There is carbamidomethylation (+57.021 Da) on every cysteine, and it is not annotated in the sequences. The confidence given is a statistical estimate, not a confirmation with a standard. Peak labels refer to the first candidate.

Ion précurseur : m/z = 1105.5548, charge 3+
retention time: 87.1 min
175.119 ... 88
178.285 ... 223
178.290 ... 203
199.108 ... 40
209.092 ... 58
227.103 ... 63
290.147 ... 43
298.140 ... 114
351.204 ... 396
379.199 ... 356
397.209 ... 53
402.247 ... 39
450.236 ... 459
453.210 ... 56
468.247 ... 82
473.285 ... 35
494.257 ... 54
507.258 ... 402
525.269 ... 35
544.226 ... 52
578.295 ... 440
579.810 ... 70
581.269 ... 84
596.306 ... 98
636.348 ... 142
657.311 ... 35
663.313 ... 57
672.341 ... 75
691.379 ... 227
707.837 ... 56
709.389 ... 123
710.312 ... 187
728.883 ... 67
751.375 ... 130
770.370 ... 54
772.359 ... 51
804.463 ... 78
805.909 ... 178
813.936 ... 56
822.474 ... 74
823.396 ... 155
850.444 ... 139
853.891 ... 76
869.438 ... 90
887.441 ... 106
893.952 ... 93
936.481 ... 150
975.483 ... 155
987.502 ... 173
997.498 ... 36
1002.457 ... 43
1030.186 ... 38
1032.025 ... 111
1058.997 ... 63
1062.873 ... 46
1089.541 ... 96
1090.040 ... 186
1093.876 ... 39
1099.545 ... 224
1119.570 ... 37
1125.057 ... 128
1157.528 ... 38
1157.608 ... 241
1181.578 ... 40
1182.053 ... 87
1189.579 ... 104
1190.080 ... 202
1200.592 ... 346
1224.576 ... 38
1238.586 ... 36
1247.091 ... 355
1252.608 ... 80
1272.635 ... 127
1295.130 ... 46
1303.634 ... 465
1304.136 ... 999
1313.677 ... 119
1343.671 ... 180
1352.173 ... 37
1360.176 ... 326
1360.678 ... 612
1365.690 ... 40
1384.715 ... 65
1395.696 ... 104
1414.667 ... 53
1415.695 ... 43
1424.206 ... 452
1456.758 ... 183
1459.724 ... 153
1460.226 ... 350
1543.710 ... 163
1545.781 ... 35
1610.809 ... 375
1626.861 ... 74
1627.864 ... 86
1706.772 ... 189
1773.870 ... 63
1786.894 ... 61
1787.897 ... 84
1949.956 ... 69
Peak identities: 175.119 y1 +R | 402.247 y3 +NI | 473.285 y4 +A | 636.348 y5 +Y | 751.375 y6 +D | 850.444 y7 +V | 987.502 y8 +H | 494.257 y8++ | 1157.608 y10 +GL | 1272.635 y11 +D | 1343.671 y12 +A | 672.341 y12++ | 1456.758 y13 +I | 728.883 y13++ | 1626.861 y15 +GI | 813.936 y15++ | 1786.894 y16 +C | 893.952 y16++ | 1949.956 y17 +Y | 975.483 y17++ | 1032.025 y18++ +I | 1089.541 y19++ +D | 1125.057 y20++ +A | 1189.579 y21++ +E | 1247.091 y22++ +D | 1303.634 y23++ +L | 1360.176 y24++ +I | 1395.696 y25++ +A | 1424.206 y26++ +G | 1459.724 y27++ +A | 1030.186 y29+++ +GL | 227.103 b2 +EP | 397.209 b4 +GL | 468.247 b5 +A | 525.269 b6 +G | 596.306 b7 +A | 709.389 b8 +I | 822.474 b9 +L | 1252.608 b13 | 1365.690 b14 +I | 1238.586 y22-NH3++ | 1295.130 y23-NH3++ | 1415.695 y26-NH3++ | 209.092 b2-H2O | 379.199 b4-H2O | 450.236 b5-H2O | 507.258 b6-H2O | 578.295 b7-H2O | 691.379 b8-H2O | 804.463 b9-H2O | 1119.570 b12-H2O | 199.108 a2 | 1099.545 p-H2O+++ | 1090.040 y19++ iso1 | 1190.080 y21++ iso1 | 1304.136 y23++ iso1 | 1360.678 y24++ iso1 | 1460.226 y27++ iso1 | 1627.864 y15 iso1 | 1787.897 y16 iso1
Hits:
* EPGLAGAILDEADIYCGIIADGLHVDYANIR | 0.99
Modifications: only the fixed ones
Chemical formula: C146H228N38O48S
Calculated monoisotopic mass: 3313.6289 Da
Matched intensity: 70%
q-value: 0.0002
Protein: N-acetylglucosamine-6-phosphate deacetylase (nagA, P0AF19)
Residues: 228-258
Species: Escherichia coli
Neutral mass: 3313.643 Da
Order not shown by the fragments: E1-P2, G3-L4, G17-I18, G22-L23, N29-I30

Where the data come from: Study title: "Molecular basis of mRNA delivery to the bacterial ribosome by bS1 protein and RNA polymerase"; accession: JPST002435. The sample material stems from Escherichia coli. The sample: fraction: peptide SEC fraction 6. The protease used was trypsin. The fragmentation method was HCD, and the measurements were made on Orbitrap Fusion Lumos.